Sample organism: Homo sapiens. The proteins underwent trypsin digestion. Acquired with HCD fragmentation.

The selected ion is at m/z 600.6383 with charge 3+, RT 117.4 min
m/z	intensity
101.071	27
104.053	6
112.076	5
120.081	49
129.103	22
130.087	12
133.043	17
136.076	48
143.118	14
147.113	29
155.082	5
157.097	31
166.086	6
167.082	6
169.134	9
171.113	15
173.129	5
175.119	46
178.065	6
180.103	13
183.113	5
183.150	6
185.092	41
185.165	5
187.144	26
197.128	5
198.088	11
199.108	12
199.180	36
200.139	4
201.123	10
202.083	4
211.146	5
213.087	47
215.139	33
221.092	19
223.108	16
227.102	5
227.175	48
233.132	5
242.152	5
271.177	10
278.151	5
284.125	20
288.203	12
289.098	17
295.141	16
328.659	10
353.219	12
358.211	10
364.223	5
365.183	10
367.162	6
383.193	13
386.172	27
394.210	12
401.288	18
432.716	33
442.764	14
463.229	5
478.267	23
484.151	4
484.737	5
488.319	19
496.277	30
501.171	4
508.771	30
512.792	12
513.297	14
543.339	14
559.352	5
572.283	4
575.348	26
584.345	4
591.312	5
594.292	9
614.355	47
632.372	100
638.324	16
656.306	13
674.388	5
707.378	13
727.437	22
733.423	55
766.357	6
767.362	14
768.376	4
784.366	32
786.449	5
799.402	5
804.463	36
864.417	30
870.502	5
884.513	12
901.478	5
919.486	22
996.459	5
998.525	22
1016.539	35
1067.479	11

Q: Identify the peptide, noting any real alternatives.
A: SPPTIC(cam)QPDATGSSLLR
Posterior probability: 99%
Competing matches: n/a

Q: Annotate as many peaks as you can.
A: {"101.071": "Q immonium", "133.043": "C(cam) immonium", "157.097": "a2", "167.082": "b2-H2O", "171.113": "int(PT-CO)", "173.129": "int(SL-CO)", "175.119": "y1", "183.113": "int(SL-H2O)", "185.092": "b2", "187.144": "int(TI-CO)", "197.128": "int(TI-H2O)", "199.108": "int(PT)", "199.180": "int(LL-CO)", "201.123": "int(SL)", "213.087": "int(PD)", "215.139": "int(TI)", "227.175": "int(LL)", "271.177": "y2-NH3", "284.125": "int(PDA)", "288.203": "y2", "289.098": "int(C(cam)Q)", "358.211": "y7-H2O²⁺", "365.183": "b4-H2O", "383.193": "b4", "401.288": "y3", "478.267": "b5-H2O", "488.319": "y4", "496.277": "b5", "508.771": "y10²⁺", "575.348": "y5", "632.372": "y6", "656.306": "b6", "733.423": "y7", "766.357": "b7-H2O", "784.366": "b7", "786.449": "y8-H2O", "799.402": "y15-H2O²⁺", "804.463": "y8", "901.478": "y9-H2O", "919.486": "y9", "998.525": "y10-H2O", "1016.539": "y10", "1067.479": "b10"}